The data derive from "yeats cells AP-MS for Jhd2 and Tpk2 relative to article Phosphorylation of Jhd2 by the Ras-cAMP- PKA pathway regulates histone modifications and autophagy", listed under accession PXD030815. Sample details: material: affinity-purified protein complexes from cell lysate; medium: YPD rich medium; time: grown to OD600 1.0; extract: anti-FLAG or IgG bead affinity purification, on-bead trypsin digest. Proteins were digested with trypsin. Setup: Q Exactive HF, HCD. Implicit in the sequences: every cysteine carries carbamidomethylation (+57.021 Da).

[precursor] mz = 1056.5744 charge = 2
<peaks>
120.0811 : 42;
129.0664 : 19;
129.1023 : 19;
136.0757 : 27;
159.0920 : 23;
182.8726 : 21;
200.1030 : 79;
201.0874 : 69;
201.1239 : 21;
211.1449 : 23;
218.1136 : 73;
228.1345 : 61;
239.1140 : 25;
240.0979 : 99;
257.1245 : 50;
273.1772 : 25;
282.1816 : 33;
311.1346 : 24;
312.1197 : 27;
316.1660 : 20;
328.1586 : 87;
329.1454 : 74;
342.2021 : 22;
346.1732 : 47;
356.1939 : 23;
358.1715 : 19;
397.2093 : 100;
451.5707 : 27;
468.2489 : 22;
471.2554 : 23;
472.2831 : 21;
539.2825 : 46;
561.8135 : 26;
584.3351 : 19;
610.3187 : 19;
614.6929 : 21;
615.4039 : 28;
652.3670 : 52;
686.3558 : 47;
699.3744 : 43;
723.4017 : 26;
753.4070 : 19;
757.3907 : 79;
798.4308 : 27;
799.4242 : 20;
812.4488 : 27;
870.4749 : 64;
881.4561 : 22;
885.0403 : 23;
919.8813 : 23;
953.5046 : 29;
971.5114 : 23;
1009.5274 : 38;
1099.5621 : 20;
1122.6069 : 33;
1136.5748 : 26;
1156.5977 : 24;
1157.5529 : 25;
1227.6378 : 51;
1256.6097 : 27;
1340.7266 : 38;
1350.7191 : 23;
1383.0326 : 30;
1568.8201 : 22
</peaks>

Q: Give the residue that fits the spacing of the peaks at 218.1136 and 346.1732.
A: The difference is 128.0596, which corresponds to glutamine (Q), residue mass 128.0586.

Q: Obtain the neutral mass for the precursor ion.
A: 2111.134 Da, found by subtracting 1.00728 from the m/z and multiplying the difference by 2.

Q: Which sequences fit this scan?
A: AFPLADAALTQQILDVVQQA
ID confidence: near certain
Next best: none close

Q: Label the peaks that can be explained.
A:
218.11 → y2
346.17 → y3
316.17 → b3
686.36 → b7
757.39 → b8
870.47 → b9
971.51 → b10
1227.64 → b12
1340.73 → b13
1568.82 → b15
200.10 → y2-18
201.09 → y2-17
329.15 → y3-17
953.50 → b10-18
282.18 → int. PLA
342.20 → int. ILD
356.19 → int. VQQ
358.17 → int. TQQ
397.21 → int. PLAD
468.25 → int. PLADA
471.26 → int. LTQQ
539.28 → int. PLADAA
120.08 → immonium F